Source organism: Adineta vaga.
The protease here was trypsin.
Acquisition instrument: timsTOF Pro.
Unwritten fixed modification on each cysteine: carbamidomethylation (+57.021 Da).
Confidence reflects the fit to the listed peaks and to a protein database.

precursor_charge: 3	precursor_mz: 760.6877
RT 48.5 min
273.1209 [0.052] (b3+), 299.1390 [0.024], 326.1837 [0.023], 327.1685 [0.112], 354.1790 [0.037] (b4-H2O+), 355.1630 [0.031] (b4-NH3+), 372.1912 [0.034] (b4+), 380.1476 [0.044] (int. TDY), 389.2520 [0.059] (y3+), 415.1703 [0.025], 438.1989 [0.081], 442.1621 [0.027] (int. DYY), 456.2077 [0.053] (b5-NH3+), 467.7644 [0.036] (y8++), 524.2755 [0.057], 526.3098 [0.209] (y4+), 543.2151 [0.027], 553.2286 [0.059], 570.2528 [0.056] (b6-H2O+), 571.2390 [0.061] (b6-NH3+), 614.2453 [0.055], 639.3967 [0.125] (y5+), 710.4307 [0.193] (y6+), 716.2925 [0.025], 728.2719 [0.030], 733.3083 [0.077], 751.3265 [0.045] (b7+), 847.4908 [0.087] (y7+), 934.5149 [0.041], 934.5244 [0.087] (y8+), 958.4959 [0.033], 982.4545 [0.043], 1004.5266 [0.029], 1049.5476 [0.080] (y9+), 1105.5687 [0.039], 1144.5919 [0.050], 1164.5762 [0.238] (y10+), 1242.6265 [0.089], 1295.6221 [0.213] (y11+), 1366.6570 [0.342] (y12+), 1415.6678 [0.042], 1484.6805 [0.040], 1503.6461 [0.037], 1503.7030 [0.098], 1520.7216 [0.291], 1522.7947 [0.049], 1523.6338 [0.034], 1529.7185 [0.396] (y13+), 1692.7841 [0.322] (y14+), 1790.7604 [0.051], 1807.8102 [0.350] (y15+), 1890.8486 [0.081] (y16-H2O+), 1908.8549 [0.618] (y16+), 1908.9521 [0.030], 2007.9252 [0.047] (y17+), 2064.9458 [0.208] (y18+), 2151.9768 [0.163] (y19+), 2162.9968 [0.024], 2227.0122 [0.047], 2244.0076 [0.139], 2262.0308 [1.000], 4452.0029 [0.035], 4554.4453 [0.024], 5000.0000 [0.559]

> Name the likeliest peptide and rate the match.
QSGVTDYYAMDDSHALHLTR
Match probability: 99%
Other candidates: none close

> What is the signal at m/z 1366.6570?
The peak at m/z 1366.6570 is the ion y12+, which here means the last 12 residues (AMDDSHALHLTR), charge 1+.